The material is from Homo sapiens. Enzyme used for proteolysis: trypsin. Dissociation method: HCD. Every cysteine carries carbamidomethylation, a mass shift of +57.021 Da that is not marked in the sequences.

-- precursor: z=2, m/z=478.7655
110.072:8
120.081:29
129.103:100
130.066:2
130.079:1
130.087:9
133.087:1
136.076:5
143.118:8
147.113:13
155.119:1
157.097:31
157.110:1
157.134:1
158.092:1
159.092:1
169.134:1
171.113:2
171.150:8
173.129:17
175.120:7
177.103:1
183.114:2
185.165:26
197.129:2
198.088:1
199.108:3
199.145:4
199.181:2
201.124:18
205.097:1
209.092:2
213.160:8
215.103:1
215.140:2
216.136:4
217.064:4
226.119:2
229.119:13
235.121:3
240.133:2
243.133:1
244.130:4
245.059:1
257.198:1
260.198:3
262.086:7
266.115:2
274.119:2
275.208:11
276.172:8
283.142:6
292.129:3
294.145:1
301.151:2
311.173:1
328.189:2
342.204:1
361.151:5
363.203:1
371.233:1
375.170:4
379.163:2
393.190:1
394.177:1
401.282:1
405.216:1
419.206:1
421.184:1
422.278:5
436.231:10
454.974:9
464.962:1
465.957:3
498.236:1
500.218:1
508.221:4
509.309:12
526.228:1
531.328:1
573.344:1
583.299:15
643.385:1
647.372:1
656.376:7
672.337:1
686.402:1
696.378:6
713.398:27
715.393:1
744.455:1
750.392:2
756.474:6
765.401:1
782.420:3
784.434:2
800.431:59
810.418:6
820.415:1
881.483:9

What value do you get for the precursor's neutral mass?
(m/z − 1.00728) × 2 = 955.516 Da.

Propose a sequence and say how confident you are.
[Carbamyl]-LSGFSFKK (high, 99%)

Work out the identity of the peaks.
147.113	y1
275.208	y2
422.278	y3
509.309	y4
656.376	y5
713.398	y6
800.431	y7
157.097	b1
244.130	b2
301.151	b3
810.418	b7
130.087	y1-17
257.198	y2-18
696.378	y6-17
782.420	y7-18
226.119	b2-18
283.142	b3-18
129.103	a1
216.136	a2
177.103	internal-GF-28
205.097	internal-GF
274.119	internal-SGF-18
276.172	internal-FK
292.129	internal-SGF
363.203	internal-SFK
379.163	internal-SGFS
120.081	Imm-F

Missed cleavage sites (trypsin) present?
Missed cleavage count: 1; located after K7.